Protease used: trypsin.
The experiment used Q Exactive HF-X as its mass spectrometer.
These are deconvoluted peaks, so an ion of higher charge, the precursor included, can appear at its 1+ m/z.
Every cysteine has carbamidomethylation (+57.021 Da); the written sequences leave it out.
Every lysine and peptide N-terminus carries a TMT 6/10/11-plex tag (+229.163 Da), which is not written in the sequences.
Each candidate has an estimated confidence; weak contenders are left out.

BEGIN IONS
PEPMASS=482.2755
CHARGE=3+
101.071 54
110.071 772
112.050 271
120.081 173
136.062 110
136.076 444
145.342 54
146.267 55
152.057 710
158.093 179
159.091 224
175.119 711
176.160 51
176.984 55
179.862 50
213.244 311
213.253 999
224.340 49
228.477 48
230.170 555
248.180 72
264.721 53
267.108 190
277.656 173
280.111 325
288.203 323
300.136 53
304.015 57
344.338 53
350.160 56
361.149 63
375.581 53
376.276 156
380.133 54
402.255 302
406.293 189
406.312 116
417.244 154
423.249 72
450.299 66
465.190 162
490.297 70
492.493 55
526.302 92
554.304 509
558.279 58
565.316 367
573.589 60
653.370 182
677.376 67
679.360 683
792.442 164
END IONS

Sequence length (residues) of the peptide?
10 residues long.

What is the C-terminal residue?
Arginine, R.

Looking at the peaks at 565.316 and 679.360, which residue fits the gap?
Subtraction gives 114.044, which matches the residue mass of asparagine (N) (114.043).

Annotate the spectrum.
110.071 -> imm H; 175.119 -> y1; 679.360 -> b4; 230.170 -> intact tag; 554.304 -> y4; 136.076 -> imm Y; 565.316 -> b3; 288.203 -> y2; 402.255 -> b2; 267.108 -> int HE; 653.370 -> y5; 158.093 -> y1-NH3; 277.656 -> y4²⁺; 792.442 -> b5; 417.244 -> y3

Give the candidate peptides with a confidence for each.
TAYNLVHELR (confident)

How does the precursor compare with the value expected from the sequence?
Taking 482.2752 as the calculated m/z, the error equals +0.7 ppm.

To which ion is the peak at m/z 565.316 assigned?
The ion b3 gives the peak at m/z 565.316; it corresponds to the first 3 residues (TAY), charge 1+.

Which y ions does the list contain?
y1, y2, y3, y4 and y5.

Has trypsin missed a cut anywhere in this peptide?
Zero.